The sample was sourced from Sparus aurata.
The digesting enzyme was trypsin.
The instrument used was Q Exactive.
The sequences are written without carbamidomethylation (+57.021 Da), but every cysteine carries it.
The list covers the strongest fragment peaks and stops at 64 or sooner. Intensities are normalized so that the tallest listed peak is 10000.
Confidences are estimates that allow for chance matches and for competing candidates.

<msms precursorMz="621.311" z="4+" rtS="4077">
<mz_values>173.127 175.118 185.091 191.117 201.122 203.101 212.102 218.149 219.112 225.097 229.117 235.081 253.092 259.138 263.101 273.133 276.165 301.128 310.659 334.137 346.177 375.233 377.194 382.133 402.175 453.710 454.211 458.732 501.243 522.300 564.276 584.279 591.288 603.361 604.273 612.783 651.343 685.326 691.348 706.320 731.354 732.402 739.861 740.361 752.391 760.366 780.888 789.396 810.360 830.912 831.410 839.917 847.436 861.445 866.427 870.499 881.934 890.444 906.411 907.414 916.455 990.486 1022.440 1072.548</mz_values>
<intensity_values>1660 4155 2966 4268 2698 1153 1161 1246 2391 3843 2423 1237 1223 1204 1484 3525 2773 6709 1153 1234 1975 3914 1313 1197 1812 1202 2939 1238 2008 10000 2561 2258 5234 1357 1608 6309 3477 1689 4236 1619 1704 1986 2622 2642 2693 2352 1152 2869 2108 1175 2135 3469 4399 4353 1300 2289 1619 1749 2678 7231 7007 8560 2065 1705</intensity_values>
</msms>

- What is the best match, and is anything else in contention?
  HYTVTTTTVTREEPNTEFVTR
Probability: 99%
Close rivals: none found

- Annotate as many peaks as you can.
  173.127 (internal-TV-CO) | 175.118 (y1) | 185.091 (internal-TT-H2O) | 201.122 (internal-TV) | 203.101 (internal-TT) | 212.102 (internal-PN) | 259.138 (y2-NH3) | 273.133 (a2) | 276.165 (y2) | 301.128 (b2) | 375.233 (y3) | 402.175 (b3) | 501.243 (b4) | 522.300 (y4) | 584.279 (b5-H2O) | 651.343 (y5) | 685.326 (b6-H2O) | 731.354 (y12-NH3++) | 739.861 (y12++) | 740.361 (y12++ M+1) | 752.391 (y6) | 760.366 (b13++) | 780.888 (y13-NH3++) | 789.396 (y13++) | 830.912 (y14-H2O++) | 831.410 (y14-NH3++) | 839.917 (y14++) | 866.427 (y7) | 881.934 (y15-NH3++) | 890.444 (y15++)

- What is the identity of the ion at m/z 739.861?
  The ion observed at m/z 739.861 is y12++. It represents the last 12 residues (TREEPNTEFVTR), charge 2+.

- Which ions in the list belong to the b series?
  b2, b3, b4 and b13.

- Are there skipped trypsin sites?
  The count is 1, after R11.